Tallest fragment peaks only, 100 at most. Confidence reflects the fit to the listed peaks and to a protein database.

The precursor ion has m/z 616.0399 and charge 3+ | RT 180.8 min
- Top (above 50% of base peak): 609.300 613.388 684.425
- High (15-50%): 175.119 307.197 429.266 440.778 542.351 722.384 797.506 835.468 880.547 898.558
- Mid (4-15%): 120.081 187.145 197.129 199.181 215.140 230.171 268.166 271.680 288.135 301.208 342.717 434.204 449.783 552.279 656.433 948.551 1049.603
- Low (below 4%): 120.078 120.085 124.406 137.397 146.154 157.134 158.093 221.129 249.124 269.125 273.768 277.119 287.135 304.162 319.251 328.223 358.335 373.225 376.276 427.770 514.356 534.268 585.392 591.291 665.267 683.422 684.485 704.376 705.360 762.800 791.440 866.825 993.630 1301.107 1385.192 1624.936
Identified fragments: [(120.081, "Imm-F"), (158.093, "y1-NH3"), (175.119, "y1"), (187.145, "int IT-CO"), (197.129, "int IT-H2O"), (215.140, "int IT"), (221.129, "int TF-CO"), (230.171, "cleaved tag"), (249.124, "int TF"), (277.119, "int FE"), (287.135, "y2-NH3"), (301.208, "b1"), (304.162, "y2"), (328.223, "int ITL"), (429.266, "b2"), (434.204, "y3-NH3"), (514.356, "a3"), (534.268, "y4-H2O"), (542.351, "b3"), (552.279, "y4"), (585.392, "a4"), (591.291, "y5-H2O"), (609.300, "y5"), (613.388, "b4"), (656.433, "a5"), (684.425, "b5"), (704.376, "y6-H2O"), (705.360, "y6-NH3"), (722.384, "y6"), (797.506, "b6"), (835.468, "y7"), (880.547, "b7-H2O"), (898.558, "b7"), (948.551, "y8"), (993.630, "b8-H2O"), (1049.603, "y9")]
Possible peptides: {"(+229.16)-AQLAAITLIIGTFER": 0.99}
Modifications: a TMT 6/10/11-plex tag on the N-terminus
Calculated mass: 1845.0927 Da
Error: +2.8 ppm
Explained intensity: 82%
Measured neutral mass: 1845.098 Da
Residues the ladder does not order: T12-F13

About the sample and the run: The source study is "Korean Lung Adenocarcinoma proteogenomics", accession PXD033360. Organism: Homo sapiens. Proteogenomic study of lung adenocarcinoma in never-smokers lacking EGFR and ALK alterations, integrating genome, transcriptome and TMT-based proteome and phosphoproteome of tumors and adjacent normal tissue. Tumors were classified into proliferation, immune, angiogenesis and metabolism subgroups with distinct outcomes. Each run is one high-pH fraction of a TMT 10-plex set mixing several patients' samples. Enzymatic digestion was performed using trypsin. These are HCD spectra acquired on Q Exactive.